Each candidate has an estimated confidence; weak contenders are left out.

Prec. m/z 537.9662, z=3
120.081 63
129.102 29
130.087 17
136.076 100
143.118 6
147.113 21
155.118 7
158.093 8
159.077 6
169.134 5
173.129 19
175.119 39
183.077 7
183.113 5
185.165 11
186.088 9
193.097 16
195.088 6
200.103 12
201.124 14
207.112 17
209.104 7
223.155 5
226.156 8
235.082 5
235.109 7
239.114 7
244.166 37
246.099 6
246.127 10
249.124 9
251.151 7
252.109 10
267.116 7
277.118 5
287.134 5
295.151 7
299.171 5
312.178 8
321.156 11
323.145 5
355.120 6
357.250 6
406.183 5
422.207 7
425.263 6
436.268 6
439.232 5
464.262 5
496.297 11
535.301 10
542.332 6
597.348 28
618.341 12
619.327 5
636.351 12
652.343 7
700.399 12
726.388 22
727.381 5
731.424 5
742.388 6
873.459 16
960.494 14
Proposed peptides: {"LVNHATLYGTGQLPK": "99%"}
PTMs: none | Elemental formula: C73H118N20O21 | Precursor mass error: -0.8 ppm | Backbone bonds with an ion: 8 of 14 | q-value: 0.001 | Protein: Serine--tRNA ligase (serS, B4EV93) | Residues: 198-212 | Cleavage: one end was not made by the enzyme | Stretches of unproven order: L1-H4, L7-Y8, G9-T10, G11-Q12
Identified fragments: 129.102 y1-H2O; 130.087 y1-NH3; 136.076 imm(Y); 147.113 y1; 185.165 a2; 226.156 y2-H2O; 244.166 y2; 287.134 int. TGQ; 299.171 int. GQL; 323.145 int. NHA; 357.250 y3; 436.268 a4; 464.262 b4; 535.301 b5; 542.332 y5; 618.341 b6-H2O; 636.351 b6; 700.399 y7; 731.424 b7-H2O

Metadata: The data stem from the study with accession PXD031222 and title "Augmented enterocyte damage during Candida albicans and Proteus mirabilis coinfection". The study's record names Candida albicans and Proteus mirabilis HI4320. Protease: trypsin. The instrument was Q Exactive HF.